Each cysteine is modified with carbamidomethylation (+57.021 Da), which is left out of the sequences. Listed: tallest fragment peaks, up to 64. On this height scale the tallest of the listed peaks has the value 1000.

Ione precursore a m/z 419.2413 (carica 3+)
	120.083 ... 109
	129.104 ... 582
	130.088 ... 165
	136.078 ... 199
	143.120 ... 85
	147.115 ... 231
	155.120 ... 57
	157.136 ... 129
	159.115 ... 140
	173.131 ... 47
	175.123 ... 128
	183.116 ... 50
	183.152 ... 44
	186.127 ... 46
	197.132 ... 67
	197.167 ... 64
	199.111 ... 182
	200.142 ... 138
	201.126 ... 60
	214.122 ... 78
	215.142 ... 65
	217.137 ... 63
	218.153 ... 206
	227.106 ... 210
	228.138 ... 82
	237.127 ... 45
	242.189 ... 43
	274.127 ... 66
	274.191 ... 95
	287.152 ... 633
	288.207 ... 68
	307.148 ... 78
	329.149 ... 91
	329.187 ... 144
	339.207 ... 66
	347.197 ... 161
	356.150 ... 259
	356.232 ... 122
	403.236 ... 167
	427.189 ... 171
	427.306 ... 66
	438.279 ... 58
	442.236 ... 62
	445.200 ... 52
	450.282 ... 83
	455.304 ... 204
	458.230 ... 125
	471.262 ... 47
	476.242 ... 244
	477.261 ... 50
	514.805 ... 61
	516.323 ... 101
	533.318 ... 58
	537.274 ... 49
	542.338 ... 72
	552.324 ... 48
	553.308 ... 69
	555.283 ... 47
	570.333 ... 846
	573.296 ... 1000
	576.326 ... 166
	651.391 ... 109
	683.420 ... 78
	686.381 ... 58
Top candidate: KINVDLPEEAK
Reliability: 99%
Elemental formula: C55H94N14O19
Mass error: +16.0 ppm
Cleavages seen: 9 of 10
Observed mass: 1254.702 Da
Peaks accounted for: 129.104 y1-H2O, 130.088 y1-NH3, 147.115 y1, 186.127 int NV-CO, 199.111 int PE-CO, 200.142 y2-H2O, 201.126 y2-NH3, 214.122 int NV, 218.153 y2, 227.106 int PE, 228.138 int IN, 242.189 b2, 287.152 y5^2, 329.149 int NVD, 329.187 y3-H2O, 339.207 b3-NH3, 347.197 y3, 356.150 int PEE, 356.232 b3, 427.189 int PEEA, 427.306 a4, 438.279 b4-NH3, 442.236 int INVD, 455.304 b4, 458.230 y4-H2O, 476.242 y4, 542.338 a5, 552.324 b5-H2O, 553.308 b5-NH3, 555.283 y5-H2O, 570.333 b5, 573.296 y5, 683.420 b6, 686.381 y6

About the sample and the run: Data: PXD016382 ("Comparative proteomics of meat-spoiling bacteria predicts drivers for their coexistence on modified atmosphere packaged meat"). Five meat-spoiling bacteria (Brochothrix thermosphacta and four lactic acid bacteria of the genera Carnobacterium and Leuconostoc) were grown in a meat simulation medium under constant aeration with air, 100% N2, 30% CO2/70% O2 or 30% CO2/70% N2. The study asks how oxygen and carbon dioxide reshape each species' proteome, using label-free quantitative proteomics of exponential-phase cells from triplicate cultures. Sample conditions: material: bacterial cells; medium: meat simulation medium; time: exponential growth phase. Peptides were produced with trypsin as the protease. Acquisition details: instrument Q Exactive HF-X, fragmentation HCD.